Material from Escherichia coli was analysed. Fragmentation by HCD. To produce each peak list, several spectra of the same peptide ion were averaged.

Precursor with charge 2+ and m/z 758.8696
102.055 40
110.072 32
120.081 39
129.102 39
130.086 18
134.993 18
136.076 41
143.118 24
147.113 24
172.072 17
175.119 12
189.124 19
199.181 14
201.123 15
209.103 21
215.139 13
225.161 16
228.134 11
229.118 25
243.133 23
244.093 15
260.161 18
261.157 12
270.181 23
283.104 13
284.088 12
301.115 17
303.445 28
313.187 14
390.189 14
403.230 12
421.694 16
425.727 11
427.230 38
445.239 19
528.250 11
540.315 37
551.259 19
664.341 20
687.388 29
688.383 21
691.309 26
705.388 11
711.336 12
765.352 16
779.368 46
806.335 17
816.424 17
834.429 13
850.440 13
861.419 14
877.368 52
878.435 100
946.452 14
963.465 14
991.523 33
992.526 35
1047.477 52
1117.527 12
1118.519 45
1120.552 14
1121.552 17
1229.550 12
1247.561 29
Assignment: VAVEAGIADYW[Dioxidation]YK
Assignment confidence: 99%
PTMs: dioxidation on W11; Chemical formula: C71H101N15O22; Explained intensity: 32%; Bond coverage: 8 of 12
Annotated peaks:
102.06  immonium E
129.10  y1-H2O+
130.09  y1-NH3+
136.08  immonium Y
143.12  a2+
147.11  y1+
270.18  b3+
313.19  internal AGIA
528.25  y3+
691.31  y4+
806.34  y5+
877.37  y6+
1047.48  y8+
1118.52  y9+
1229.55  y10-H2O+
1247.56  y10+